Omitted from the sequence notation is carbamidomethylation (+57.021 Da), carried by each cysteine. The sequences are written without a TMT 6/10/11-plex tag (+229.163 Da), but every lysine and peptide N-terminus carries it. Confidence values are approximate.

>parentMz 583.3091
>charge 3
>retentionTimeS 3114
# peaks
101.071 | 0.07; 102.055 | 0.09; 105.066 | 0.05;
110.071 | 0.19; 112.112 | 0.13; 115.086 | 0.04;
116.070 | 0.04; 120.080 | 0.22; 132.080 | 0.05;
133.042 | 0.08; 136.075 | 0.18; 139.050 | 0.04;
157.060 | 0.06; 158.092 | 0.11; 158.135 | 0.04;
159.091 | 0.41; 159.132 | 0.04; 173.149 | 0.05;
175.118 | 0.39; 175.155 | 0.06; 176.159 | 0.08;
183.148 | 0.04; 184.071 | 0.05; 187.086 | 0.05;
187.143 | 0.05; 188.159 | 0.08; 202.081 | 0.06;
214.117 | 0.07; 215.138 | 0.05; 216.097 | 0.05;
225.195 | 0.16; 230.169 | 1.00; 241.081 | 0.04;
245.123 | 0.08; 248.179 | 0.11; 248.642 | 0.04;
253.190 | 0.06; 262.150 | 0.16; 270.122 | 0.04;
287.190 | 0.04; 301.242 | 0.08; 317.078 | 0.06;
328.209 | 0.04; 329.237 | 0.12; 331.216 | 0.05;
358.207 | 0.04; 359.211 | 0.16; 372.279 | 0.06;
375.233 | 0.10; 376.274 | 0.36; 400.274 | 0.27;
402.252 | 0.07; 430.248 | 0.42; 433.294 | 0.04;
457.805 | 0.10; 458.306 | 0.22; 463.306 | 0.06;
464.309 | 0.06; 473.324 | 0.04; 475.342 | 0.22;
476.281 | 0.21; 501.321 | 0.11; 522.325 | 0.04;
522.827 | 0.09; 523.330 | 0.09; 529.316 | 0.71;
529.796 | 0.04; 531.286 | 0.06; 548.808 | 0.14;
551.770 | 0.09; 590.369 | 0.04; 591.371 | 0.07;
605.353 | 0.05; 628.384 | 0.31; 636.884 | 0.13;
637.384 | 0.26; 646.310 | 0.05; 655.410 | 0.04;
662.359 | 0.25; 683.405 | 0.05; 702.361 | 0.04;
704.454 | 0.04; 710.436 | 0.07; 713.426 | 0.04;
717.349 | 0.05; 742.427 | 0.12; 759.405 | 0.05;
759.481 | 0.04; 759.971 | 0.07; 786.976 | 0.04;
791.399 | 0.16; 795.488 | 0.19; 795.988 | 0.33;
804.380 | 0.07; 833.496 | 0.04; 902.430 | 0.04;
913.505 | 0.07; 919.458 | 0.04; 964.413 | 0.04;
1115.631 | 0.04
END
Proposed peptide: EAVVNSQEWTLSR, secure
Precursor mass error: -2.8 ppm; Bond coverage: 12 of 12; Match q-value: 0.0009; Species: Mus musculus; Order taken from the database: none
Ions assigned: 175.118 is y1 +R, 262.150 is y2 +S, 375.233 is y3 +L, 476.281 is y4 +T, 662.359 is y5 +W, 791.399 is y6 +E, 919.458 is y7 +Q, 359.211 is b1 +E, 430.248 is b2 +A, 529.316 is b3 +V, 628.384 is b4 +V, 742.427 is b5 +N, 158.092 is y1-NH3, 245.123 is y2-NH3, 358.207 is y3-NH3, 902.430 is y7-NH3, 551.770 is y9-H2O++, 331.216 is a1, 402.252 is a2, 501.321 is a3, 101.071 is imm Q, 102.055 is imm E, 159.091 is imm W, 230.169 is tag ion

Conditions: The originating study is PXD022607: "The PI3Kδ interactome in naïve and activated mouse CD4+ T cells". Taxonomy: Mus musculus. Conditions of this sample: material: CD4+ T cell blasts; extract: streptavidin affinity purification; mixed: p110δ-AviTag vs control pull-down, unstimulated vs TCR-stimulated. The peptides result from digestion with trypsin. Mass spectrometer Q Exactive Plus, fragmentation HCD.